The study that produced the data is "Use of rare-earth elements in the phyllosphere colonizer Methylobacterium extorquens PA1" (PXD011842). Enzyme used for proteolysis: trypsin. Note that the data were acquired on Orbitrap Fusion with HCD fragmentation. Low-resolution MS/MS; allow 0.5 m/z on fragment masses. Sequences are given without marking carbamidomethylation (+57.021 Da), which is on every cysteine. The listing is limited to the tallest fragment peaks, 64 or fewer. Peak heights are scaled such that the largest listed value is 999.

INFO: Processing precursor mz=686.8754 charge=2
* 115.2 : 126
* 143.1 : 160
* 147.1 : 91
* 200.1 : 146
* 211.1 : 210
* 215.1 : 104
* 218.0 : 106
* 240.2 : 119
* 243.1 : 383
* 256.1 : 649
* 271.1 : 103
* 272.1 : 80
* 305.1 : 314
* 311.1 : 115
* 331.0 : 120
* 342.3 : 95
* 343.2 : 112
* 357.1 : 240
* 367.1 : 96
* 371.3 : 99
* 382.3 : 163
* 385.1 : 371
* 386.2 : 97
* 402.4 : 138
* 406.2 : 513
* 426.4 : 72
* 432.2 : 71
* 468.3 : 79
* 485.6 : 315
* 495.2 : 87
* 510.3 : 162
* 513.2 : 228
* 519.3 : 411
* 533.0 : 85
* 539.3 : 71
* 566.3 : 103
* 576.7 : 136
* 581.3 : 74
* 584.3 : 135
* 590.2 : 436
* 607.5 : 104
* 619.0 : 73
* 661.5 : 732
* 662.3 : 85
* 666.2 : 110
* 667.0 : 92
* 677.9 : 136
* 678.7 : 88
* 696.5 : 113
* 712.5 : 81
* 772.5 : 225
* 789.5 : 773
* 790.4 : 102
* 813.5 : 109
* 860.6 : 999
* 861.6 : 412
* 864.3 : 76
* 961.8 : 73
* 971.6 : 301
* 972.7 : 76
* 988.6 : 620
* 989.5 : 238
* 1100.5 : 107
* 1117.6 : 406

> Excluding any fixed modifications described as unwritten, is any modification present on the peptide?
No, none.

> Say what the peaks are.
- y1 +K, 147.1
- y2 +A, 218.0
- y3 +S, 305.1
- y4 +T, 406.2
- y5 +L, 519.3
- y6 +A, 590.2
- y7 +A, 661.5
- y8 +Q, 789.5
- y9 +A, 860.6
- y10 +Q, 988.6
- y11 +E, 1117.6
- b2 +AA, 143.1
- b3 +L, 256.1
- b4 +E, 385.1
- b5 +Q, 513.2
- b6 +A, 584.3
- b7 +Q, 712.5
- y2-18, 200.1
- y8-17, 772.5
- y11-17, 1100.5
- b4-18, 367.1
- b5-18, 495.2
- b6-18, 566.3
- a2, 115.2
- a4, 357.1
- precursor-18^2+, 677.9
- b4 isotope, 386.2
- y7 isotope, 662.3
- y8 isotope, 790.4
- y9 isotope, 861.6
- y10 isotope, 989.5

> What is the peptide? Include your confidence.
- AALEQAQAALTSAK - confident, 99%

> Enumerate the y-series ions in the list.
y1, y2, y3, y4, y5, y6, y7, y8, y9, y10 and y11.